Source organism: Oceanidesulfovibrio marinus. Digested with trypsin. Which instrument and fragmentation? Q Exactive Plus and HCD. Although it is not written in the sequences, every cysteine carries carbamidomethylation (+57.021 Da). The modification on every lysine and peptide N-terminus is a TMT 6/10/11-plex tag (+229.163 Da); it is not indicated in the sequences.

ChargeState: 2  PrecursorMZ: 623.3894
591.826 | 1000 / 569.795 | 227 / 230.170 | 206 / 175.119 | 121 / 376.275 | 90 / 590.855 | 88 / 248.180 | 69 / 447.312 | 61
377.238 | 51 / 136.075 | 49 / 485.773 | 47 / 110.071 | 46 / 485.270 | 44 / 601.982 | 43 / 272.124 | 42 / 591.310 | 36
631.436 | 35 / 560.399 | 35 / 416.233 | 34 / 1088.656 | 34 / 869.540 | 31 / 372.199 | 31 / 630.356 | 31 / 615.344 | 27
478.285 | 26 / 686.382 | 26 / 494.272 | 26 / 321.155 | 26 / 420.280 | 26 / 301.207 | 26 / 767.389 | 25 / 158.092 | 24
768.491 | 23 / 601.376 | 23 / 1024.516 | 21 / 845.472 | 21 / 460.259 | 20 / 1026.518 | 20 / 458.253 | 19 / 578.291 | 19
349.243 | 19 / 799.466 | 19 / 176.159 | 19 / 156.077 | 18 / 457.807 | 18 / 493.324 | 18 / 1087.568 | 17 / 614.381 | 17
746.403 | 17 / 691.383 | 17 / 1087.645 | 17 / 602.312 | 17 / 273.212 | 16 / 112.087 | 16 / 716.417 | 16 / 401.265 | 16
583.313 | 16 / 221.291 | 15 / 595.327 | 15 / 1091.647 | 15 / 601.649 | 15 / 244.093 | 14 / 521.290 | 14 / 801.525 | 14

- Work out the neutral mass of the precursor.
  1244.764 Da = 2 × (m/z − 1.00728).

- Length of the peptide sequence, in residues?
  A total of 7 residues.

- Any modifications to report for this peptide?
  No, none.

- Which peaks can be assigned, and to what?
  y1 (376.275), y2 (447.312), y3 (560.399), y4 (631.436), y5 (768.491), y6 (869.540), b1 (377.238), b2 (478.285), b3 (615.344), b4 (686.382), b5 (799.466), a1 (349.243), precursor-H2O^2 (614.381), imm. H (110.071), whole tag (230.170)

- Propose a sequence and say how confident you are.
  FTHALAK
Conf.: confident, 99%

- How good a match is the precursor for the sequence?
  With a calculated m/z of 623.3896, the error comes to -0.4 ppm.